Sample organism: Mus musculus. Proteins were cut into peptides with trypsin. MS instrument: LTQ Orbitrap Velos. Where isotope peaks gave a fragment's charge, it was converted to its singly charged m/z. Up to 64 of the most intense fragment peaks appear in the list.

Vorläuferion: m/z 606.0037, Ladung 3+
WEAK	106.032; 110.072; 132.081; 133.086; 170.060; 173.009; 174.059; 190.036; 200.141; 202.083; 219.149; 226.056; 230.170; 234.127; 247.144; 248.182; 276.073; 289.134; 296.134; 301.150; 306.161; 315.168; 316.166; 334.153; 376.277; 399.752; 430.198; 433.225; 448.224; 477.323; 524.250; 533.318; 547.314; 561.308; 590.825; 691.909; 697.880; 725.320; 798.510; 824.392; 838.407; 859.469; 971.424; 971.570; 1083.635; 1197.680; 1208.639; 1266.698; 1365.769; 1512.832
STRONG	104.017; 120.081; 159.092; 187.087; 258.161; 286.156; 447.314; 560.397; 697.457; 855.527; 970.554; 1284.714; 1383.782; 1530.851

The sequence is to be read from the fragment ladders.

A neutral mass of 1814.989 Da follows from the precursor at m/z 606.0037 with charge 3+.

The y ladder begins at 19.018 (water plus a proton) and is read from the C-terminus:
y1 376.277: +357.259 = K(+229.16)
y2 447.314: +71.037 = A
y3 560.397: +113.083 = L/I
y4 697.457: +137.060 = H
y5 798.510: +101.053 = T
y6 855.527: +57.017 = G
y7 970.554: +115.027 = D
y8 1083.635: +113.081 = L/I
y9 1197.680: +114.045 = N
y10 1284.714: +87.034 = S
y11 1383.782: +99.068 = V
y12 1530.851: +147.069 = F
From the last y ion up to MH+: 285.15 = possibly E + R, or V + W

b series | from N-terminus | start H+ (1.007):
b2 286.156: +285.149 = possibly E + R, or V + W
b3 433.225: +147.069 = F

Putting the steps together: <285.149>FVSNLDGTHLAK[+229.1629]. This is not a full sequence. Each L may be isoleucine.

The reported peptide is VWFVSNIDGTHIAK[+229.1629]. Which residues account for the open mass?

VW accounts for the 285.149 gap (calc. 285.148).
Whole peptide: calculated 1814.988 Da, measured 1814.989.

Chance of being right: 0.99
Fragment assignments:
110.072  immonium H
120.081  immonium F
159.092  immonium W
202.083  internal-SN
219.149  internal-FV-CO
230.170  tag ion
247.144  internal-FV
258.161  a2
286.156  b2
296.134  internal-GTH
301.150  internal-VSN
306.161  internal-WF-CO
315.168  internal-SNI
334.153  internal-WF
376.277  y1
399.752  y5 2+
433.225  b3
447.314  y2
533.318  y8-H2O 2+
560.397  y3
697.457  y4
798.510  y5
855.527  y6
970.554  y7
1083.635  y8
1197.680  y9
1266.698  y10-H2O
1284.714  y10
1365.769  y11-H2O
1383.782  y11
1512.832  y12-H2O
1530.851  y12